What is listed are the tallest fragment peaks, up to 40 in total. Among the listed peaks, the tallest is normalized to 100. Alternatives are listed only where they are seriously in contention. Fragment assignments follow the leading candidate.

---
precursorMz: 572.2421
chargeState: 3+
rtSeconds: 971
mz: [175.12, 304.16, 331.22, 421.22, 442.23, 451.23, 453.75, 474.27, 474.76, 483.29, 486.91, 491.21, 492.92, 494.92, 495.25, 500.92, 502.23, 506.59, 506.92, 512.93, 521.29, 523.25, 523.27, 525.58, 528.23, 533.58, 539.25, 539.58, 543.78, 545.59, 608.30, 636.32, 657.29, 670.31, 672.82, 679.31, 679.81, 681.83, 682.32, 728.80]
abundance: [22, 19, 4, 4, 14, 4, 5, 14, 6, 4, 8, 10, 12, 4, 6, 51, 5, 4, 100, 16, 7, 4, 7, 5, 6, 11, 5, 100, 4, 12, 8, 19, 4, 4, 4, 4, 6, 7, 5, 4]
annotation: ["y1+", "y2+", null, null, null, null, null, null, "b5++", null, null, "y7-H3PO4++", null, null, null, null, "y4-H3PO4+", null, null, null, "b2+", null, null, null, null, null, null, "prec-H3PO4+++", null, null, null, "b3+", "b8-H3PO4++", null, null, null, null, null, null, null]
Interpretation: [+304.2071]-SEDRRS[+79.9663]S[+79.9663]EER (99%)
Modified residues: a TMTpro tag on the N-terminus, phosphorylation on S6 and phosphorylation on S7
Error: -0.0 ppm
Intensity explained: 35%
Species: Homo sapiens
Neutral mass: 1713.704 Da
Residues whose order the peaks leave open: S1-E2, S6-E8

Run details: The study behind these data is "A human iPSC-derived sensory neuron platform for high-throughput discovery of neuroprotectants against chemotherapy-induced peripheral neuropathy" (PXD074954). The analysed material came from Homo sapiens. SDS lysis, reduction/alkylation, methanol/chloroform precipitation, Lys-C/trypsin digestion, Fe-NTA phosphopeptide enrichment, TMTpro 18plex labelling, high-pH reversed-phase fractionation into 24 fractions, LC-MS/MS on Orbitrap Ascend. The sample: run type: fraction series; extract: Fe-NTA phosphopeptide enrichment; fraction: 17. Proteolytic enzyme: trypsin. The measurements used Orbitrap Ascend as the mass spectrometer and HCD for fragmentation.